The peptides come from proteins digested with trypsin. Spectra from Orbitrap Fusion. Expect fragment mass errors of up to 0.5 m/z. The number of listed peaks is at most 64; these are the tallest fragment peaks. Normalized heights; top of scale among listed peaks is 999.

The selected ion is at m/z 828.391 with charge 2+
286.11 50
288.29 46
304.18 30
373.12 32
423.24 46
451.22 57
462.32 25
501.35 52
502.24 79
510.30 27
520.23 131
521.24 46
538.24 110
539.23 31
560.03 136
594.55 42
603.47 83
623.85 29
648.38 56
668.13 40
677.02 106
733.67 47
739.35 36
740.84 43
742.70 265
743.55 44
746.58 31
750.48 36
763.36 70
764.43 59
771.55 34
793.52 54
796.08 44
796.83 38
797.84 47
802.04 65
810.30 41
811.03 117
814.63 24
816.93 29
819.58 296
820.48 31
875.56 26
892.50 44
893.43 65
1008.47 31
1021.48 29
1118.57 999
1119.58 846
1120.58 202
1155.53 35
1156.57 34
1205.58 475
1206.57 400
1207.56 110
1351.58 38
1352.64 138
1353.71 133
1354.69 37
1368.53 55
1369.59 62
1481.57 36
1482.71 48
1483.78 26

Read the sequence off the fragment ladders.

A precursor at m/z 828.391 with charge 2+ means a neutral mass of 1654.767 Da.

y ladder, starting at 19.018 for water plus a proton, read from the C-terminus:
y2 288.29: +269.27 = possibly L/I + R (order not shown)
y4 501.35: +213.06 = possibly G + R, or N + V (order not shown)
y5 648.38: +147.03 = F
y6 763.36: +114.98 = D
y7 892.50: +129.14 = E
y8 1021.48: +128.98 = E
y9 1118.57: +97.09 = P
y10 1205.58: +87.01 = S
y11 1352.64: +147.06 = F
Beyond the last y ion, up to the whole peptide (MH+): 303.13 = possibly F + R, or M(+15.99) + R (order not shown)

The b-ion series, read from the N-terminus, with a start of 1.007 (one proton):
b 304.18: +303.17 = possibly F + R, or M(+15.99) + R (order not shown)
b 451.22: +147.04 = F
b 538.24: +87.02 = S
b 893.43: +355.19 = a gap, not read here
b 1008.47: +115.04 = D
b 1155.53: +147.06 = F
b 1368.53: +213.00 = possibly G + R, or N + V (order not shown)
b 1481.57: +113.04 = L/I
Beyond the last b ion, up to the whole peptide (MH+, less water): 156.19 = R

That gives [303.17 Da]FSPEEDF[213.00 Da]LR; these steps do not settle the rest. L is written for L/I.

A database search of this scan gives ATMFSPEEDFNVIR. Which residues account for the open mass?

- ATM: calculated 303.125, observed 303.17
- NV: calculated 213.111, observed 213.00
Its calculated mass is 1654.766 Da, and the precursor gives 1654.767.

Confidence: very high, 99%
Annotation:
* 288.29 = y2
* 501.35 = y4
* 648.38 = y5
* 763.36 = y6
* 892.50 = y7
* 1021.48 = y8
* 1118.57 = y9
* 560.03 = y9++
* 1205.58 = y10
* 603.47 = y10++
* 1352.64 = y11
* 677.02 = y11++
* 742.70 = y12++
* 304.18 = b3
* 451.22 = b4
* 538.24 = b5
* 893.43 = b8
* 1008.47 = b9
* 1155.53 = b10
* 1368.53 = b12
* 1481.57 = b13
* 286.11 = b3-H2O
* 520.23 = b5-H2O
* 1351.58 = b12-NH3
* 423.24 = a4
* 510.30 = a5
* 819.58 = precursor-H2O++
* 539.23 = b5 isotope
* 1119.58 = y9 isotope
* 1206.57 = y10 isotope
* 1353.71 = y11 isotope